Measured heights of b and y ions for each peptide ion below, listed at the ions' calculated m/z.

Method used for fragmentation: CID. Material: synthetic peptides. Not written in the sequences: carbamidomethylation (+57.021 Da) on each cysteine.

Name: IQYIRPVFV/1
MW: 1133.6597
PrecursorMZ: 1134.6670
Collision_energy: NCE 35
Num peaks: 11
405.213 26 b3
461.276 7 y4
518.297 5 b4
617.377 7 y5
674.398 100 b5
730.461 9 y6
771.451 3 b6
870.520 5 b7
893.524 8 y7
1017.588 45 b8
1021.583 4 y8

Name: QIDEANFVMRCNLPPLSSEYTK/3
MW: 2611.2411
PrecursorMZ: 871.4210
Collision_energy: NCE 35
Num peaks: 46
314.153 1 y5(2+)
357.177 3 b3
411.224 4 y3
462.737 5 y8(2+)
486.219 3 b4
511.264 49 y9(2+)
540.266 7 y4
557.257 3 b5
567.806 3 y10(2+)
602.793 3 b10(2+)
624.827 3 y11(2+)
627.298 9 y5
671.299 5 b6
682.808 5 b11(2+)
704.842 4 y12(2+)
714.330 11 y6
739.829 21 b12(2+)
782.893 18 y13(2+)
796.371 55 b13(2+)
818.368 8 b7
827.415 19 y7
844.898 20 b14(2+)
848.413 26 y14(2+)
893.424 4 b15(2+)
897.948 7 y15(2+)
917.436 4 b8
924.467 14 y8
949.966 5 b16(2+)
971.482 9 y16(2+)
993.482 6 b17(2+)
1021.520 100 y9
1028.503 19 y17(2+)
1036.998 6 b18(2+)
1048.477 4 b9
1064.022 11 y18(2+)
1101.520 3 b19(2+)
1128.543 13 y19(2+)
1134.604 9 y10
1183.051 8 b20(2+)
1186.057 29 y20(2+)
1204.578 3 b10
1233.575 4 b21(2+)
1242.599 6 y21(2+)
1248.647 4 y11
1408.678 2 y12
1591.736 6 b13

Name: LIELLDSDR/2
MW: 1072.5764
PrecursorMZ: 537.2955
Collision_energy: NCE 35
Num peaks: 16
227.175 25 b2
290.146 2 y2
356.218 20 b3
377.178 11 y3
424.211 7 y7(2+)
469.302 28 b4
480.753 3 y8(2+)
492.205 54 y4
582.386 27 b5
605.289 42 y5
697.413 7 b6
718.373 30 y6
784.445 2 b7
847.416 100 y7
899.472 2 b8
960.500 1 y8

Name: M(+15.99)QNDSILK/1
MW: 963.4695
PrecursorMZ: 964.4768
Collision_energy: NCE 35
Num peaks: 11
276.101 3 b2
373.281 6 y3
390.144 8 b3
460.313 100 y4
505.171 53 b4
575.340 26 y5
592.203 23 b5
689.383 43 y6
705.287 36 b6
817.441 7 y7
818.371 56 b7

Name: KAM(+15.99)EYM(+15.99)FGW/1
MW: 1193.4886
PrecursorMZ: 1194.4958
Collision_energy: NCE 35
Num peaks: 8
476.217 2 b4
639.281 6 b5
719.286 2 y5
786.316 6 b6
933.384 15 b7
990.406 16 b8
995.364 3 y7
1066.401 100 y8

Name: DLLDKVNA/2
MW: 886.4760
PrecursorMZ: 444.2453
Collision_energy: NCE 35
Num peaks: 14
204.098 5 y2
229.118 48 b2
303.166 1 y3
330.190 5 y6(2+)
342.202 20 b3
386.732 3 y7(2+)
399.721 16 b7(2+)
431.261 5 y4
457.229 3 b4
546.288 46 y5
585.324 2 b5
659.372 100 y6
684.393 9 b6
798.436 4 b7

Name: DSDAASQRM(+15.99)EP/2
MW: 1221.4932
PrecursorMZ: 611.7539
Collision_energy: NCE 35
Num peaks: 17
203.066 3 b2
318.093 14 b3
382.174 2 y6(2+)
389.130 19 b4
417.692 3 y7(2+)
453.211 5 y8(2+)
460.167 50 b5
510.724 21 y9(2+)
547.199 13 b6
548.250 26 y4
554.222 5 b10(2+)
675.258 7 b7
676.308 24 y5
763.340 100 y6
834.377 56 y7
905.415 12 y8
1020.441 2 y9